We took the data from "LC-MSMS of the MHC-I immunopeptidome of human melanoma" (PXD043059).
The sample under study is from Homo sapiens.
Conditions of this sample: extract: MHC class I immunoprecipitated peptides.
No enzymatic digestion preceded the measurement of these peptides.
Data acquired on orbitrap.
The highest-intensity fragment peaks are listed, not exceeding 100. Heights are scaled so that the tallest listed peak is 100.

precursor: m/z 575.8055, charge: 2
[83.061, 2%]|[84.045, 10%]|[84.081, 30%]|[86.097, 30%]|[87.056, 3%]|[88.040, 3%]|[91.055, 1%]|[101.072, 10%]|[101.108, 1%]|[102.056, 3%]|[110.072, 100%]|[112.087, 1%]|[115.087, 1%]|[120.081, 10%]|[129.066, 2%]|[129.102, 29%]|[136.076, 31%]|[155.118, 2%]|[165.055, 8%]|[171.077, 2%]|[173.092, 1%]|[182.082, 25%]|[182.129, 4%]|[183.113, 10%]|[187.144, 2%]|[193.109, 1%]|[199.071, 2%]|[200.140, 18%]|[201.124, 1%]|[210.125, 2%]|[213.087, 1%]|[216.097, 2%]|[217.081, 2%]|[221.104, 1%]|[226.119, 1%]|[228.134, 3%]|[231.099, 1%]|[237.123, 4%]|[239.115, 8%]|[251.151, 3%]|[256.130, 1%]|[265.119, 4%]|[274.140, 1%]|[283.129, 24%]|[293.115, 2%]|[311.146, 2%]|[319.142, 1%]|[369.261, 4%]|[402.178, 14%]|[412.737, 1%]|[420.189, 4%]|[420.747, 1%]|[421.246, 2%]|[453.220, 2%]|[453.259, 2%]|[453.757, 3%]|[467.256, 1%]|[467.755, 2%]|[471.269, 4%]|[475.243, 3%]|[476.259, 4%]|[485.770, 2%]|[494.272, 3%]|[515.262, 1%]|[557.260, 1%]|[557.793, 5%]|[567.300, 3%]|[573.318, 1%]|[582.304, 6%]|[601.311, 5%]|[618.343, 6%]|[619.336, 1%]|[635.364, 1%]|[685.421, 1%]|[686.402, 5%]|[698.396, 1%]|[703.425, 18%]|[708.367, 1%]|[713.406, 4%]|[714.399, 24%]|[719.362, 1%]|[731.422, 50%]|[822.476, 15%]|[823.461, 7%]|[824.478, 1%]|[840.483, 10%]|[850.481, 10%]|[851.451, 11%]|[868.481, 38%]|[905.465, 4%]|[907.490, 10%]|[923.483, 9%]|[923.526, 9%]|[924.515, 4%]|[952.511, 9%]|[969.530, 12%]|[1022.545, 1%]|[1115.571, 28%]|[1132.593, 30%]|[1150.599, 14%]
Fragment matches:
- y1, 182.082
- y2, 283.129
- y3, 420.189
- y7, 923.483
- y8, 1022.545
- b2, 228.134
- b4, 471.269
- b5, 618.343
- b6, 731.422
- b7, 868.481
- b8, 969.530
- y2-H2O, 265.119
- y3-H2O, 402.178
- y4-H2O, 515.262
- y7-H2O, 905.465
- b2-H2O, 210.125
- b4-H2O, 453.259
- b5-NH3, 601.311
- b6-H2O, 713.406
- b6-NH3, 714.399
- b7-NH3, 851.451
- b8-NH3, 952.511
- b8-H2O^2, 476.259
- a1, 101.072
- a2, 200.140
- a6, 703.425
- a7, 840.483
- precursor, 1150.599
- int. HT-H2O, 221.104
- int. HT, 239.115
- int. LH, 251.151
- imm(Q-NH3), 84.045
- imm(L/I), 86.097
- imm(H), 110.072
- imm(R-NH3), 112.087
- imm(F), 120.081
- imm(Y), 136.076
What it could be: {"QVSRFLHTY": "very strong"}
Calculated monoisotopic mass: 1149.5931 Da; Precursor mass error: +2.9 ppm; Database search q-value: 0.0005; Source protein: GPI ethanolamine phosphate transferase 3, catalytic subunit (PIGO, Q8TEQ8); Protein positions: 373-381; Taxon: Homo sapiens; Order taken from the database: S3-R4